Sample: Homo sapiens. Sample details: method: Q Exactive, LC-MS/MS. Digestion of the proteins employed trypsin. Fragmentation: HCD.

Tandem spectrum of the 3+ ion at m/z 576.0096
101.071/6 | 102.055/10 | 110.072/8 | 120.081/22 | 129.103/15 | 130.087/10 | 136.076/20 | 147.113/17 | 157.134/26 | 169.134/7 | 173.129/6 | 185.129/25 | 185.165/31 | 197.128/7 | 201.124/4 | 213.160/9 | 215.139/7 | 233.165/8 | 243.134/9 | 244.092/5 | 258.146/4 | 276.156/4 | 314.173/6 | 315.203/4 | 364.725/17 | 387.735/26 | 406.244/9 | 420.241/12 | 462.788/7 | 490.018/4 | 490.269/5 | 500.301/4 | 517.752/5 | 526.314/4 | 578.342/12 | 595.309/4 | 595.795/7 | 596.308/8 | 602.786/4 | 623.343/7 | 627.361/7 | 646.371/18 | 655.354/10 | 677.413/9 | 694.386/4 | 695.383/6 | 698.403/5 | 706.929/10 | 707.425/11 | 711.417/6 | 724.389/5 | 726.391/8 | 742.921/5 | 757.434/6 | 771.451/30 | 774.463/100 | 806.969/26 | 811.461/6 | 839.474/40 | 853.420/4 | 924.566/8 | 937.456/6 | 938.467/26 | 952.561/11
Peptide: LAEIRQQIPVFRQK
Estimated confidence: 99%
Runners-up: nothing close
Modified residues: none
Theoretical neutral mass: 1725.0050 Da
Mass error: +1.2 ppm
Share of listed intensity explained: 63%
Bonds covered: 9 of 13
Protein match: Omega-amidase NIT2 (NIT2, Q9NQR4)
Protein positions: 251-264
Species: Homo sapiens
What each peak is:
mz,ion
101.071,imm. Q
102.055,imm. E
120.081,imm. F
129.103,y1-H2O+
130.087,y1-NH3+
147.113,y1+
157.134,a2+
169.134,internal PV-CO
185.129,b2+
197.128,internal PV
215.139,internal EI-CO
243.134,internal EI
258.146,y2-NH3+
314.173,b3+
387.735,y6++
420.241,b7++
500.301,internal PVFR
526.314,internal IRQQ
578.342,y4+
677.413,y5+
694.386,b6-NH3+
706.929,y11++
707.425,y11++ iso1
711.417,b6+
757.434,y6-NH3+
771.451,y12++
774.463,y6+
806.969,y13++
839.474,b7+
924.566,a8+
952.561,b8+